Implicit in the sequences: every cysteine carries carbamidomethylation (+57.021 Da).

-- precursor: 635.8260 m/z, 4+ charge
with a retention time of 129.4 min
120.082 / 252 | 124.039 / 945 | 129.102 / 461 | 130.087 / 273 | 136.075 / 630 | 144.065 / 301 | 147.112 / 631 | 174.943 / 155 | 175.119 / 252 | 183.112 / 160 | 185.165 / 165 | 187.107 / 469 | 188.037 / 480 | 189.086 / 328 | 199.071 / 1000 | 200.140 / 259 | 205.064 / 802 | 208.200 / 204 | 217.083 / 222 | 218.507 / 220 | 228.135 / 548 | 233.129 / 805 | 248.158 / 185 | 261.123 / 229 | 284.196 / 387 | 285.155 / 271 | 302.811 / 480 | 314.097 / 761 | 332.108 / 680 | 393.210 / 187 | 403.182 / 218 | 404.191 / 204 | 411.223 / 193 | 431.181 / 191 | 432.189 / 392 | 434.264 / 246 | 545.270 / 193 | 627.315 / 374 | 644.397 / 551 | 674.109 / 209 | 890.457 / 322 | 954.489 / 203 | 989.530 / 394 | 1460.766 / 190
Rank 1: DTDVPYGNIVALNEHAAVLHYTK (confidence 90%)
PTMs: none
Chemical formula: C114H174N30O36
Calculated mass: 2539.2707 Da
Mass error: +1.6 ppm
Matched intensity: 43%
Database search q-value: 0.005
Species: Proteus mirabilis
Measured neutral mass: 2539.275 Da
Residues whose order the peaks leave open: D1-T2, P5-H20
Explained peaks: y1-H2O at 129.10; y1-NH3 at 130.09; immonium Y at 136.08; y1 at 147.11; a2 at 189.09; b2-H2O at 199.07; b2 at 217.08; y2 at 248.16; int(IVA) at 284.20; int(GNI) at 285.16; b3-H2O at 314.10; b3 at 332.11; y3-H2O at 393.21; a4 at 403.18; y3 at 411.22; b4 at 431.18; int(PYGN) at 432.19; int(PYGNI) at 545.27

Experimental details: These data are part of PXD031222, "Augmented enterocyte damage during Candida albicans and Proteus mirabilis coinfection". The study's record names Candida albicans and Proteus mirabilis HI4320. Sample conditions: strain: HI4320; medium: KBM cell culture medium; treatment: none (unconditioned medium); time: 5 h. The proteins had been digested by trypsin. The experiment used Q Exactive HF as its mass spectrometer.